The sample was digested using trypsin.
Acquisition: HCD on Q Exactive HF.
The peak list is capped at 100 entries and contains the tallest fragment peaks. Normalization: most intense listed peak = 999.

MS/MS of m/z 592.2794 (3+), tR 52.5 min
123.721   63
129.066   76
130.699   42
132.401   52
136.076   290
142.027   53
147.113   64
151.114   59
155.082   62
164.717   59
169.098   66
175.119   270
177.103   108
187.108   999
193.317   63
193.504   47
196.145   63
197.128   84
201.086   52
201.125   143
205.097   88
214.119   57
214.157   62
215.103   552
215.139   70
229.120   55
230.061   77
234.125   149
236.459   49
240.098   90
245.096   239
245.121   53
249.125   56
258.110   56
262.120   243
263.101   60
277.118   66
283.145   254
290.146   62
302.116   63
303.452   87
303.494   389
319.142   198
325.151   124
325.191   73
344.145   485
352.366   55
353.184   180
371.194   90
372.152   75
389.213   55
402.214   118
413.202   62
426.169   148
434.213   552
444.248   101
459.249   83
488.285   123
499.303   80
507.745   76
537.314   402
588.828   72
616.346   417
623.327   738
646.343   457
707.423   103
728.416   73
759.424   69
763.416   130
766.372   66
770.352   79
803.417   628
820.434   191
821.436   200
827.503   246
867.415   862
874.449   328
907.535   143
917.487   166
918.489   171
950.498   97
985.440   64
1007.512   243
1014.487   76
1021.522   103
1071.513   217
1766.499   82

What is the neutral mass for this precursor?
Multiplying (m/z − 1.00728) by 3 gives a neutral mass of 1773.816 Da.

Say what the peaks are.
175.119	y1
187.108	a2
215.103	b2
290.146	y2
319.142	int NFG
344.145	b3
389.213	y3
402.214	y7-CH4SO++
434.213	y7++
507.745	y8++
623.327	y5
770.352	y6
803.417	y7-CH4SO
867.415	y7
1007.512	y9-CH4SO
1014.487	y8
1071.513	y9

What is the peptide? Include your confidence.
{"DVEVNFGFPM(ox)PHVDR": "99%"}
Probably co-isolated: YFDLPSIDSK/2 at m/z 592.80, with y1 147.113, b3 426.169, y6 646.343, y7 759.424, y8 874.449, y9 1021.522